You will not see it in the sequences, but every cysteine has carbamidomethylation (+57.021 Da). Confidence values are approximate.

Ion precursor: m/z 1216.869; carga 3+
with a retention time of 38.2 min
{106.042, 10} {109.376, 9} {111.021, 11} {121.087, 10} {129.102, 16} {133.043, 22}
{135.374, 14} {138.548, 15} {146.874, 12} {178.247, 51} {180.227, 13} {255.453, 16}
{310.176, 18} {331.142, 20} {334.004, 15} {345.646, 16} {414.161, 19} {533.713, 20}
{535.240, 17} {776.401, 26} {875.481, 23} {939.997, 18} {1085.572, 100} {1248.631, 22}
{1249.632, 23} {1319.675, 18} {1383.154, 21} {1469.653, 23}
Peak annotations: {"y2 +YK": 310.176, "y9": 1085.572, "y10 +Y": 1248.631, "y11 +A": 1319.675, "y25++": 1383.154, "b3 +GLC": 331.142, "y1-H2O": 129.102, "int PSDN": 414.161, "imm. C(cam)": 133.043, "y10 iso1": 1249.632}
Interpretation: GLCSYMGDATKPSDNPDNGDAYAYPNPVRPDYK
Confidence: 0.60
Also possible: another sequence or form (0.40)

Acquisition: The sample is from Prevotella intermedia ATCC 25611 = DSM 20706. Sample conditions: strain: ATCC 25611. The enzyme used for digestion was trypsin. Mass spectrometer used: Orbitrap Fusion Lumos.